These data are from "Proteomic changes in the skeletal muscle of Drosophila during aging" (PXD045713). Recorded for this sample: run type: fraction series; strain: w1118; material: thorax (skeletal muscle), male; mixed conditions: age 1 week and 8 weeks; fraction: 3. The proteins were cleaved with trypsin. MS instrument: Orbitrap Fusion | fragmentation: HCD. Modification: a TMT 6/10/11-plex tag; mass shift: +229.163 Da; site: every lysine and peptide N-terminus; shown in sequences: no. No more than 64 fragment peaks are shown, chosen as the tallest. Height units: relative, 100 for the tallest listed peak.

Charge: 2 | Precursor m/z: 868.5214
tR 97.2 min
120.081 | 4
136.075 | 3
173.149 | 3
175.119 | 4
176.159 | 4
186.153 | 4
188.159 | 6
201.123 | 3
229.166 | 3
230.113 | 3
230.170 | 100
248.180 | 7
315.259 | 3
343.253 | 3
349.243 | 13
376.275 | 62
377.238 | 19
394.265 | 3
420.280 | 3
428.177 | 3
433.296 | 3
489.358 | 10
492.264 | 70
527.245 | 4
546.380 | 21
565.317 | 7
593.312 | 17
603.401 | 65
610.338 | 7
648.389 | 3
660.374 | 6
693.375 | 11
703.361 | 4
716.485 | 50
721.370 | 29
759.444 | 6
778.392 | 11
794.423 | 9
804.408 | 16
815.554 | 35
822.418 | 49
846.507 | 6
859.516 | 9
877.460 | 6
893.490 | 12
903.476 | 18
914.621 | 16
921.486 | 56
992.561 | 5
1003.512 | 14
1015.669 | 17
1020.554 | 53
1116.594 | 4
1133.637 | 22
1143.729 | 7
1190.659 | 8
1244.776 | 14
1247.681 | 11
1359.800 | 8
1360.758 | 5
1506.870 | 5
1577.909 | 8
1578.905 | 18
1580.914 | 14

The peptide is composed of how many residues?
Its length is 12 residues.

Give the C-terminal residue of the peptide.
K, lysine.

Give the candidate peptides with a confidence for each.
1. FDTQTVVLGGIK [very strong, 99%]

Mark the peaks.
120.081 = F immonium | 201.123 = internal TV | 230.113 = internal TQ | 230.170 = whole tag | 349.243 = a(1) | 376.275 = y(1) | 377.238 = b(1) | 489.358 = y(2) | 492.264 = b(2) | 546.380 = y(3) | 565.317 = a(3) | 593.312 = b(3) | 603.401 = y(4) | 693.375 = a(4) | 703.361 = b(4)-H2O | 716.485 = y(5) | 721.370 = b(4) | 794.423 = a(5) | 804.408 = b(5)-H2O | 815.554 = y(6) | 822.418 = b(5) | 859.516 = precursor-H2O^2 | 893.490 = a(6) | 903.476 = b(6)-H2O | 914.621 = y(7) | 921.486 = b(6) | 992.561 = a(7) | 1015.669 = y(8) | 1020.554 = b(7) | 1133.637 = b(8) | 1143.729 = y(9) | 1190.659 = b(9) | 1244.776 = y(10) | 1247.681 = b(10) | 1359.800 = y(11) | 1360.758 = b(11)